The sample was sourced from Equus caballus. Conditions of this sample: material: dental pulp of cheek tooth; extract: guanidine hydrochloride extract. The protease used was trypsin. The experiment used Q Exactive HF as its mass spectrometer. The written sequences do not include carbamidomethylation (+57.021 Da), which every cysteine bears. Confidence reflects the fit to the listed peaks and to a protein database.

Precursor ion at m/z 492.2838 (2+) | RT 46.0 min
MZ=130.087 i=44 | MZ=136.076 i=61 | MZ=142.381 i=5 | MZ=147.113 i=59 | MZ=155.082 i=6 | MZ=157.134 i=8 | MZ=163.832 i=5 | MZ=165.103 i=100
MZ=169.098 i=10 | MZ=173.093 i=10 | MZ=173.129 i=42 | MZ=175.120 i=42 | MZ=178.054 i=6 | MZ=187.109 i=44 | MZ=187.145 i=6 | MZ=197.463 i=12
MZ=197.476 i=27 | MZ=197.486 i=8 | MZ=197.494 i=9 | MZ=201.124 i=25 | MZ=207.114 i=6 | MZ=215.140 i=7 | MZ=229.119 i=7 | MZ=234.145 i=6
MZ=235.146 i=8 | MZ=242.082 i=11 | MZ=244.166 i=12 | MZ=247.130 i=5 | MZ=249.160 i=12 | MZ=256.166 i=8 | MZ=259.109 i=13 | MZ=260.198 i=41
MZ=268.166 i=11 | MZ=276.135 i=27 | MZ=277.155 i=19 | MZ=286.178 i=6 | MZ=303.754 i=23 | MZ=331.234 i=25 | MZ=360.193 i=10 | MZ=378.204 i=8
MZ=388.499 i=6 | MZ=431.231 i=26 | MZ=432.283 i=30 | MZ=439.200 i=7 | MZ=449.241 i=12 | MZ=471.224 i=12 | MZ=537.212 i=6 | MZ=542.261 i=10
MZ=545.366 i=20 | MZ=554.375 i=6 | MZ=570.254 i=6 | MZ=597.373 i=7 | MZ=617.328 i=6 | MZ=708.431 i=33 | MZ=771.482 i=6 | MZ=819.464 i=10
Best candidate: FQYITALK (high, 99%)
Mods: none
Elemental formula: C48H74N10O12
Monoisotopic mass: 982.5488 Da
Mass error: +4.3 ppm
Bond coverage: 6 of 7
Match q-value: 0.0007
From protein: Fibrinogen beta chain (FGB, F6PH38)
Residues: 149-156
Termini: one end was not made by the enzyme
Order not shown by the fragments: F1-Q2
Labelled peaks:
130.087,y_1-NH3
136.076,Y immonium
147.113,y_1
259.109,b_2-NH3
260.198,y_2
268.166,int. ITA-H2O
276.135,b_2
286.178,int. ITA
331.234,y_3
360.193,int. YIT-H2O
378.204,int. YIT
432.283,y_4
439.200,b_3
449.241,int. YITA
545.366,y_5
708.431,y_6
819.464,y_7-NH3